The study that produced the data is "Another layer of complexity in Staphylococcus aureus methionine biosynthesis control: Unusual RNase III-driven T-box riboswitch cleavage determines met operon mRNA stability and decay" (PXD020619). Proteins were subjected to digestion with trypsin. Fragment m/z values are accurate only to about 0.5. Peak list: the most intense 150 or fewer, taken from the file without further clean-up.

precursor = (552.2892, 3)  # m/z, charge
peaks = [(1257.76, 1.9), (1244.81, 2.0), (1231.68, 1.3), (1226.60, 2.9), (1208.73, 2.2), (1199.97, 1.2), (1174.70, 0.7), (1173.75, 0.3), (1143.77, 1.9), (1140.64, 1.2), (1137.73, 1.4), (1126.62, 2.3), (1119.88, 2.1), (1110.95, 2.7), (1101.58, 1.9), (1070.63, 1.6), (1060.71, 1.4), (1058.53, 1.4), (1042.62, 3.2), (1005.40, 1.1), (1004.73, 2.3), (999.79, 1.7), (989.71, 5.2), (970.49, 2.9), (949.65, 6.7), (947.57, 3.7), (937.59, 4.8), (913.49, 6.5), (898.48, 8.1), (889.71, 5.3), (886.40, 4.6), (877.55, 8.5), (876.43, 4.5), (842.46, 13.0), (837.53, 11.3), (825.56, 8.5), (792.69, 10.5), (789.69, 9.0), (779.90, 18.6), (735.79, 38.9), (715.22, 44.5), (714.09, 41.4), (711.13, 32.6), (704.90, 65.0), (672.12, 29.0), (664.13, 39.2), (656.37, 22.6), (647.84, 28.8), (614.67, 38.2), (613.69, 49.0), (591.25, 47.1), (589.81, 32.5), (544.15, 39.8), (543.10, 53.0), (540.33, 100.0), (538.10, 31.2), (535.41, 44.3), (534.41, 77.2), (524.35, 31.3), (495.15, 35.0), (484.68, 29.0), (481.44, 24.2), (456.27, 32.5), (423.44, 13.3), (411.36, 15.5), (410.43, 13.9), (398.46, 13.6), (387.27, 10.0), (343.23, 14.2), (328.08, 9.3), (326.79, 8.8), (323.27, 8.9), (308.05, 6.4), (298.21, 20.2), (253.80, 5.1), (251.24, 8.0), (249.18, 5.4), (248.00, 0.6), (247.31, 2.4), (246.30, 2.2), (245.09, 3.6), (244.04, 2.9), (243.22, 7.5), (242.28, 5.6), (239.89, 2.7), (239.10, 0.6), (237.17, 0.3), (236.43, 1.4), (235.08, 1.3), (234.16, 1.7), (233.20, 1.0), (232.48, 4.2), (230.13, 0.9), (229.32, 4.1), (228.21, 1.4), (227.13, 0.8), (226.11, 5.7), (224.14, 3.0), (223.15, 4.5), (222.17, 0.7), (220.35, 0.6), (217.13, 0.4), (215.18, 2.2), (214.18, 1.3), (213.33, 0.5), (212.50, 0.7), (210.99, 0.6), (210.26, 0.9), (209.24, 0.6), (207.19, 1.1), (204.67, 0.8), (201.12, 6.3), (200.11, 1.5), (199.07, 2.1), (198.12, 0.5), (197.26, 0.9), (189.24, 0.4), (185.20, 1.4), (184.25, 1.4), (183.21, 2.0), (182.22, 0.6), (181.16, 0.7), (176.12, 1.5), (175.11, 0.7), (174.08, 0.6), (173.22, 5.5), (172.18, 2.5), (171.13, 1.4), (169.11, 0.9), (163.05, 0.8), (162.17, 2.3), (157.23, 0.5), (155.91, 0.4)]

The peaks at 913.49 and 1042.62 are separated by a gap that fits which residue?
The match is glutamate (E): gap 129.13, residue mass 129.04.

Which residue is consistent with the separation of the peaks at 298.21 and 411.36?
Gap of 113.15 observed, consistent with residue mass 113.08 for leucine or isoleucine (L/I).

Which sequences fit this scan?
1. DLNIAEGEAETTLLR(+10.01) (high)

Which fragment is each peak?
y2 at 298.21, y3 at 411.36, y13(2+) at 714.09, b2 at 229.32, b3 at 343.23, b4 at 456.27, b6 at 656.37, b8 at 842.46, b9 at 913.49, b10 at 1042.62, b14(2+) at 735.79, y7-18(2+) at 398.46, y12-18(2+) at 647.84, b12-18 at 1226.60, a2 at 201.12, y5 or b12-18(2+) at 613.69

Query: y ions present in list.
y2, y3 and y13.

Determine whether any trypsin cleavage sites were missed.
There are none.